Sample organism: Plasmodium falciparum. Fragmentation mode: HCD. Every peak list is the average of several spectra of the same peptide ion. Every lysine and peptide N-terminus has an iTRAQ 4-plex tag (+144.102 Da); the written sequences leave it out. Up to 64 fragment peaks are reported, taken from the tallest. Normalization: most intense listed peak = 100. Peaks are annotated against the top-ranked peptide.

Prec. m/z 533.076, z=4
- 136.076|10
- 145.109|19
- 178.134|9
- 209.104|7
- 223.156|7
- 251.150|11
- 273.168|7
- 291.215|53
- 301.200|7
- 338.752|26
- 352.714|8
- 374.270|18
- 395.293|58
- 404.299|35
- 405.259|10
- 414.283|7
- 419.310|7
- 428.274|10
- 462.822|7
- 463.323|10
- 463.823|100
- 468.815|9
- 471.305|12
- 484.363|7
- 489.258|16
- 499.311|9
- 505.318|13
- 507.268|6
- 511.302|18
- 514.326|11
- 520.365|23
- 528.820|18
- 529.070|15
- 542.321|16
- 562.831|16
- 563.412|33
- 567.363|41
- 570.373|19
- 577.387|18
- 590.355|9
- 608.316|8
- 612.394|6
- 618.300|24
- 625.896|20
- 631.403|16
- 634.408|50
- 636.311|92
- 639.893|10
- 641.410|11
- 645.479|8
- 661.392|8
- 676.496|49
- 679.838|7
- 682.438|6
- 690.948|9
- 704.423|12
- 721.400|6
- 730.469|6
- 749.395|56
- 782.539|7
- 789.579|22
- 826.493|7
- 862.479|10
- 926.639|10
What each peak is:
| m/z | ion |
|---|---|
| 463.823 | y5(2+) |
| 636.311 | b4 |
| 395.293 | y4(2+) |
| 749.395 | b5 |
| 291.215 | y1 |
| 634.408 | y8(2+) |
| 676.496 | y3 |
| 563.412 | y2 |
| 338.752 | y3(2+) |
| 618.300 | b4-18 |
| 520.365 | y6(2+) |
| 789.579 | y4 |
| 625.896 | y8-17(2+) |
| 145.109 | cleaved tag |
| 528.820 | precursor-17(4+) |
| 577.387 | y7(2+) |
| 489.258 | b3-18 |
| 529.070 | precursor-17(4+) isotope |
| 251.150 | int. IH |
| 926.639 | y5 |
| 862.479 | b6 |
| 428.274 | y12(4+) |
| 690.948 | y9(2+) |
| 608.316 | a4 |
| 223.156 | int. IH-28 |
| 273.168 | b1 |
| 507.268 | b3 |
| 721.400 | a5 |
| 682.438 | y9-17(2+) |
Putative peptide: QFSELINNIHIIKK [99%]
Mods: only the fixed ones; Formula: C90[13C]9H165N24[15N]3O24; Theoretical neutral mass: 2128.2734 Da; Cleavages seen: 13 of 13